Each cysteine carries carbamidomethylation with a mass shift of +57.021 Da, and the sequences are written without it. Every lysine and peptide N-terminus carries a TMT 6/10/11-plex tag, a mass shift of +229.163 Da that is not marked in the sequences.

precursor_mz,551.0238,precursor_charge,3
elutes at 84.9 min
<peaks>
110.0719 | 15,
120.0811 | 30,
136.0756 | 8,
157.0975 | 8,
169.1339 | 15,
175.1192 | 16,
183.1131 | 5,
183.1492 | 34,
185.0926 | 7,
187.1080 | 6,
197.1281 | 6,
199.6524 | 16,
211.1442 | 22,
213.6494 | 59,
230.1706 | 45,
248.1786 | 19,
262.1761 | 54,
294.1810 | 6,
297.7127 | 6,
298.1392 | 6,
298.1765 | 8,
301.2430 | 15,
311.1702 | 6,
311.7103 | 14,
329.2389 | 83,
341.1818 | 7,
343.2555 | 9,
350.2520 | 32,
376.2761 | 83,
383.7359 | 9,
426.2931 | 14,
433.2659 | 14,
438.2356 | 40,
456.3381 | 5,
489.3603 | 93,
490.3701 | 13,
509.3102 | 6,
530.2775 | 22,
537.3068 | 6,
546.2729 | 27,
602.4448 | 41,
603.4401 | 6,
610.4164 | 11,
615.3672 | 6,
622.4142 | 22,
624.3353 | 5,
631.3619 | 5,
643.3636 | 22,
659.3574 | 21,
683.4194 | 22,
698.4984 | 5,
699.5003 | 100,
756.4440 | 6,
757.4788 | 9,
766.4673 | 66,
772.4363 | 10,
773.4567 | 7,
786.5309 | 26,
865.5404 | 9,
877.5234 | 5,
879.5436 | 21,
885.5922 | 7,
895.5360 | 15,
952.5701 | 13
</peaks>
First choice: unidentified
Measured neutral mass: 1650.050 Da

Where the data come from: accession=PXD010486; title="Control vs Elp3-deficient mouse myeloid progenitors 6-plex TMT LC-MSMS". Material from Mus musculus was analysed. Sample conditions: material: bone marrow myeloid progenitor cells (Lineage- Sca1- Kit+); genotypes mixed: control (Elp3 floxed) and Elp3-deficient (Elp3 floxed vav-iCre), 3 each. Proteins were proteolysed with trypsin. The mass spectrometer used for acquisition was Q Exactive.